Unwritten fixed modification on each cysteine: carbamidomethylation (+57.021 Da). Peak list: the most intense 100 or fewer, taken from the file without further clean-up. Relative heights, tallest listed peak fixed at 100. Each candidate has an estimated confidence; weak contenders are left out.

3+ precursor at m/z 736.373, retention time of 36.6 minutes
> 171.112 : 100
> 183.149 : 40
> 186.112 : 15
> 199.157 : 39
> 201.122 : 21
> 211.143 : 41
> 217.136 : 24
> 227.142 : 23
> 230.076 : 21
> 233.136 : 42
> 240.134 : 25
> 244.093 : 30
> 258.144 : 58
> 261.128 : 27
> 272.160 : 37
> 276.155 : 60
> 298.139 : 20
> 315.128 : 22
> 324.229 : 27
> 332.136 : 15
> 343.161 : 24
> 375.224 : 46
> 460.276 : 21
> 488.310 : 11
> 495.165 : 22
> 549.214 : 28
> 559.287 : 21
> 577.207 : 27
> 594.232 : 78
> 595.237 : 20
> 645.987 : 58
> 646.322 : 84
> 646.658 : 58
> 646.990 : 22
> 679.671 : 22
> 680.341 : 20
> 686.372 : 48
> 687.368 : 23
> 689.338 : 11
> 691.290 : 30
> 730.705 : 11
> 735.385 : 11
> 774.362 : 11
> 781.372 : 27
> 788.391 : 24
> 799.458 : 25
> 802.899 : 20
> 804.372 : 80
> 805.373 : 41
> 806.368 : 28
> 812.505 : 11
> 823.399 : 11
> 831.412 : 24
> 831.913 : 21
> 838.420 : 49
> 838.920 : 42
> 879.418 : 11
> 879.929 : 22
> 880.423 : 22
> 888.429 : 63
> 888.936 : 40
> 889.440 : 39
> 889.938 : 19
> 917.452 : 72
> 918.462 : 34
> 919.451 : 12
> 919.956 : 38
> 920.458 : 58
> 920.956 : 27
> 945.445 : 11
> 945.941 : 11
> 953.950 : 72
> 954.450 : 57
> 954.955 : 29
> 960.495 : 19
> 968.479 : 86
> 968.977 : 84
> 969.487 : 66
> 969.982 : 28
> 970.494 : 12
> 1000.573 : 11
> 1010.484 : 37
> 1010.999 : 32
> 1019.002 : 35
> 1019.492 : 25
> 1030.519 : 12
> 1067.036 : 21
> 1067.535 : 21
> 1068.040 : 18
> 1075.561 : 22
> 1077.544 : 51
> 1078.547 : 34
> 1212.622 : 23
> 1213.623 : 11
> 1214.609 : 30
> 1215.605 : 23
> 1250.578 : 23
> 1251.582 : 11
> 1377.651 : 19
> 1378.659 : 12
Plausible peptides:
  GITPYANLYHYDLPEALEK: 99%
Modifications: none; Theoretical neutral mass: 2206.0946 Da; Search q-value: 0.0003; Observed mass: 2206.097 Da
Identified fragments:
| m/z | ion |
|---|---|
| 171.112 | b2+ |
| 258.144 | y2-H2O+ |
| 272.160 | b3+ |
| 276.155 | y2+ |
| 298.139 | int PEA |
| 460.276 | y4+ |
| 559.287 | int PYANL |
| 645.987 | y16+++ |
| 646.322 | y16+++ isotope |
| 646.658 | y16+++ 2nd isotope |
| 646.990 | y16+++ 3rd isotope |
| 679.671 | y17+++ |
| 686.372 | y6+ |
| 689.338 | y11++ |
| 730.705 | parent-NH3+++ |
| 799.458 | y7+ |
| 802.899 | y13++ |
| 838.420 | y14++ |
| 838.920 | y14++ isotope |
| 919.956 | y15++ |
| 920.458 | y15++ isotope |
| 920.956 | y15++ 2nd isotope |
| 968.479 | y16++ |
| 968.977 | y16++ isotope |
| 969.487 | y16++ 2nd isotope |
| 969.982 | y16++ 3rd isotope |
| 1010.484 | y17-NH3++ |
| 1019.002 | y17++ |
| 1067.036 | y18-NH3++ |
| 1067.535 | y18-NH3++ isotope |
| 1068.040 | y18-NH3++ 2nd isotope |
| 1077.544 | y9+ |
| 1078.547 | y9+ isotope |
| 1214.609 | y10+ |
| 1215.605 | y10+ isotope |
| 1377.651 | y11+ |
| 1378.659 | y11+ isotope |

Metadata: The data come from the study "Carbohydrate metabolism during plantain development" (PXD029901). Derived from Musa AAB Group. Fruit pulp proteomes of two plantain banana cultivars were followed from bunch emergence to maturity to study starch and sugar synthesis and breakdown. Five plants per cultivar were sampled repeatedly, one fruit per plant, at successive weeks after bunch emergence (6 to 12 weeks analysed by proteomics), combined with metabolite quantification and flux modelling. Sample conditions: material: fruit pulp; extract: phenol extraction, ammonium acetate precipitation, tryptic digest. The protease here was trypsin. The peptides were measured on Q Exactive.